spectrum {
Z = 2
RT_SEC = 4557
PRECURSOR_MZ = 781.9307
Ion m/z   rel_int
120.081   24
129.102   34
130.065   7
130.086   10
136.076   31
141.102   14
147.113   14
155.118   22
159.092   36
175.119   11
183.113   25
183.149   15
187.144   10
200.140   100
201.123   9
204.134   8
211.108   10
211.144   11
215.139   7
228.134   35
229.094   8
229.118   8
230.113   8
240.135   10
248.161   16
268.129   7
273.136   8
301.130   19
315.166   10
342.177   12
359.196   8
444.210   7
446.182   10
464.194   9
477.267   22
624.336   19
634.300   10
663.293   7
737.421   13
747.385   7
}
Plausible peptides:
  NISGLNNLLFTQTK: 99%
PTMs: none
Calculated monoisotopic mass: 1561.8464 Da
Precursor error: +0.3 ppm
Intensity explained: 58%
Bond coverage: 7 of 13
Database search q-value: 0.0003
Precursor neutral mass: 1561.847 Da
Order taken from the database: N1-I2, G4-L8, T11-Q12
Fragment ions: 120.081 [immonium F] | 129.102 [y(1)-H2O] | 130.086 [y(1)-NH3] | 147.113 [y(1)] | 183.113 [int. IS-H2O] | 200.140 [a(2)] | 201.123 [int. IS] | 211.108 [b(2)-NH3] | 228.134 [b(2)] | 229.094 [int. NN] | 230.113 [int. TQ] | 248.161 [y(2)] | 315.166 [b(3)] | 342.177 [int. LNN] | 359.196 [y(3)-NH3] | 477.267 [y(4)] | 624.336 [y(5)] | 737.421 [y(6)]

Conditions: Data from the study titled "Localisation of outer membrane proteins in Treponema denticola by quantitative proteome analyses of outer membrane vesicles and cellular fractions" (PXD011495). Sampled organism(s): Treponema denticola ATCC 35405. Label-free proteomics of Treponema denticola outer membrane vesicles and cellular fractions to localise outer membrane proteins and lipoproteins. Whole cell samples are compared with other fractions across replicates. SDS-PAGE for 6 min, in-gel trypsin digestion, Orbitrap (Q Exactive) LC-MS/MS, label-free quantification with MaxQuant. Recorded for this sample: strain: ATCC 35405. Digest: trypsin. Acquisition: HCD on Q Exactive.